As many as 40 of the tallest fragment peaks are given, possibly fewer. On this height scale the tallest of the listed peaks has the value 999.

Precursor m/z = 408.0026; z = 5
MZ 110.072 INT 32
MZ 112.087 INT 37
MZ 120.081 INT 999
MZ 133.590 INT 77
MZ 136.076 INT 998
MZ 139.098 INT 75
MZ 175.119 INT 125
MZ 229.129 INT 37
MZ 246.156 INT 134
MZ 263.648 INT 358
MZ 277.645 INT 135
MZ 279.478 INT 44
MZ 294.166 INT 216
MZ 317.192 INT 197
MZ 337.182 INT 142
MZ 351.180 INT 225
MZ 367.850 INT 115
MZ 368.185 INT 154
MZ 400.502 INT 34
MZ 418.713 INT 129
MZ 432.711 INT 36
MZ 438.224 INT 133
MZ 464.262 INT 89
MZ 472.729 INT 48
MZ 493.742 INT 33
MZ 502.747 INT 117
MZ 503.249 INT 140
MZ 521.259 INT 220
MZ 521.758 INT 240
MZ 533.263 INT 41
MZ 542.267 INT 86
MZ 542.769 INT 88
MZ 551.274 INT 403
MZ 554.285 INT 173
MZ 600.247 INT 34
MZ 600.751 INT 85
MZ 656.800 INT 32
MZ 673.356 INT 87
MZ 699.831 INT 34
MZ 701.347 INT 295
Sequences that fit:
1) RHPYFYAPELLFFAAR plus a calcium ion in place of two protons (+37.947 Da), site not determined (prob. 0.90)
Precursor neutral mass: 2034.977 Da
Peak assignments:
imm(H)	110.072
imm(R-17)	112.087
imm(F)	120.081
imm(Y)	136.076
y1	175.119
y2-17	229.129
y2	246.156
b4^2+	277.645
b2	294.166
y3	317.192
b5^2+	351.180
b9^3+	400.502
b6^2+	432.711
y4	464.262
y8-18^2+	493.742
y8^2+	502.747
y8^2+ 13C	503.249
y9-18^2+	542.267
y9-18^2+ 13C	542.769
y9^2+	551.274
b4	554.285
b9^2+	600.247
b10^2+	656.800
a5	673.356
b5	701.347

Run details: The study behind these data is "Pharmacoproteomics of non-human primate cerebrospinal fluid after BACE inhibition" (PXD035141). Sample source (organism): Macaca mulatta. Pharmacoproteomics of rhesus macaque cerebrospinal fluid after a single oral dose of the BACE inhibitor MBI-4 or vehicle, to find in vivo BACE1 substrates. CSF was sampled before dosing and at 12 and 24 h after dosing, with three animals per dose level. The sample: material: cerebrospinal fluid. Peptides were produced with trypsin as the protease. Note that the data were acquired on Q Exactive with HCD fragmentation.